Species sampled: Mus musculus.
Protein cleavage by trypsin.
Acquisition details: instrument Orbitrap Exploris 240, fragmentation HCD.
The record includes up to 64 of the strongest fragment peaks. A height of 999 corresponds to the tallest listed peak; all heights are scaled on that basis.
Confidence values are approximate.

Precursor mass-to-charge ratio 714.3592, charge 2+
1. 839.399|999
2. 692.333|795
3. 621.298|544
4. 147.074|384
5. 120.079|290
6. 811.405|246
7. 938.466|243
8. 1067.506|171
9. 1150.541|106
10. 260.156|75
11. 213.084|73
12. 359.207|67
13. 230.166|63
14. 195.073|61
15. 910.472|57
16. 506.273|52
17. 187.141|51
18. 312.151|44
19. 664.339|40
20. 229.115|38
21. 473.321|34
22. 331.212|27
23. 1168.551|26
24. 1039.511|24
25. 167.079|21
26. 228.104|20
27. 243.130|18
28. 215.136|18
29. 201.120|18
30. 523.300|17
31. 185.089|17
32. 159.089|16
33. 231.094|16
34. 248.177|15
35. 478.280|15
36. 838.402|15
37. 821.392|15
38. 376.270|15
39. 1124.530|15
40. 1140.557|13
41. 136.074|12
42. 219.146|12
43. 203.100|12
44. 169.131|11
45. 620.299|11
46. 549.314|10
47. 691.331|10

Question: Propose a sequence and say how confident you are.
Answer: (+229.16)-EFDAFVETLQ [99%]

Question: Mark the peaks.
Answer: 120.079 = F immonium | 147.074 = y1 | 187.141 = TL-CO internal | 201.120 = VE-CO internal | 203.100 = ET-CO internal | 213.084 = ET-H2O internal | 215.136 = TL internal | 229.115 = VE internal | 230.166 = cleaved tag | 231.094 = ET internal | 243.130 = y2-NH3 | 260.156 = y2 | 331.212 = a1 | 359.207 = b1 | 478.280 = a2 | 506.273 = b2 | 621.298 = b3 | 664.339 = a4 | 692.333 = b4 | 811.405 = a5 | 821.392 = b5-H2O | 839.399 = b5 | 910.472 = a6 | 938.466 = b6 | 1039.511 = a7 | 1067.506 = b7 | 1140.557 = a8 | 1150.541 = b8-H2O | 1168.551 = b8

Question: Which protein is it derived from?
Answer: Autophagy-related protein 13 (Atg13, Q91YI1), residues 507 to 516.

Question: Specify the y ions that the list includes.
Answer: y1 and y2.